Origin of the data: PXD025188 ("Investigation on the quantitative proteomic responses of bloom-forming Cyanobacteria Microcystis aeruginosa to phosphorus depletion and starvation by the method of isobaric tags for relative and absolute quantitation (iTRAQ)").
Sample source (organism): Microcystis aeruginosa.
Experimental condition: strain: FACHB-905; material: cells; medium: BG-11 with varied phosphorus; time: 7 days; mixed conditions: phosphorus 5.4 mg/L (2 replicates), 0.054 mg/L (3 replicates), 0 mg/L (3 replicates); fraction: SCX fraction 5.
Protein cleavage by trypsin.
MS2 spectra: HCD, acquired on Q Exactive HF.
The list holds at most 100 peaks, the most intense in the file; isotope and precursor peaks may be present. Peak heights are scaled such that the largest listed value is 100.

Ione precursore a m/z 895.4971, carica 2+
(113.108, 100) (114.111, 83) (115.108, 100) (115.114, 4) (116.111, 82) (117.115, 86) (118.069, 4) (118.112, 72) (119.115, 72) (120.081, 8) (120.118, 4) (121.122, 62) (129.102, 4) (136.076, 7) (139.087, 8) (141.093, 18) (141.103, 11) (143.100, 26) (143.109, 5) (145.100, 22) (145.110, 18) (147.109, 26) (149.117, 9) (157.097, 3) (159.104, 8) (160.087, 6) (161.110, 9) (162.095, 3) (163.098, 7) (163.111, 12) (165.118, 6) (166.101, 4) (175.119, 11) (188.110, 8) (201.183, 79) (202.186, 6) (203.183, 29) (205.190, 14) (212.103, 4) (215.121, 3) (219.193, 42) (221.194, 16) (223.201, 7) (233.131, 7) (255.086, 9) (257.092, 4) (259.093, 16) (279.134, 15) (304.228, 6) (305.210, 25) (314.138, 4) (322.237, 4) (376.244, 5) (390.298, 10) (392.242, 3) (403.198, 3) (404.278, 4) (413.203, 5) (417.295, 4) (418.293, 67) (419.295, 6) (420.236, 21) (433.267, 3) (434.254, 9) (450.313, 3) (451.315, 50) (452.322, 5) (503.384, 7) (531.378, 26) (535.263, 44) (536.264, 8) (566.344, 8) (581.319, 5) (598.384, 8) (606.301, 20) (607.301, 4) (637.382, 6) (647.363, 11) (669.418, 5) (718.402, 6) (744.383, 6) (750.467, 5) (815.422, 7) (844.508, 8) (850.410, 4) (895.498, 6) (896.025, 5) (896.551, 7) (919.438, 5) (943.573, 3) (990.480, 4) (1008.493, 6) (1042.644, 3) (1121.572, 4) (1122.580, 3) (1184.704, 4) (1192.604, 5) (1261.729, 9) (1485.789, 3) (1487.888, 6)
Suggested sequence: [iTRAQ8plex]-DDAPFSALAFK[iTRAQ8plex] 99%
Mods: an iTRAQ 8-plex tag on the N-terminus and an iTRAQ 8-plex tag on K11
Elemental formula: C69[13C]14H128N18[15N]2O23
Monoisotopic mass: 1788.9872 Da
Precursor error: -4.2 ppm
Share of listed intensity explained: 54%
Cleavages seen: 8 of 10
Source protein: Elongation factor G (fus, B0JSE1)
Protein positions: 294-304
Marked peaks: reporter at 113.108; reporter at 114.111; reporter at 115.108; reporter at 115.114; reporter at 116.111; reporter at 117.115; reporter at 118.112; reporter at 119.115; reporter at 120.118; reporter at 121.122; tag ion at 305.210; a1 at 392.242; b1 at 420.236; y1 at 451.315; y1 iso1 at 452.322; b2 at 535.263; b2 iso1 at 536.264; y2 at 598.384; b3 at 606.301; b3 iso1 at 607.301; y3 at 669.418; b5 at 850.410; precursor^2 at 895.498; b6-H2O at 919.438; b7-H2O at 990.480; b7 at 1008.493; b8 at 1121.572; b8 iso1 at 1122.580; y8 at 1184.704; b9 at 1192.604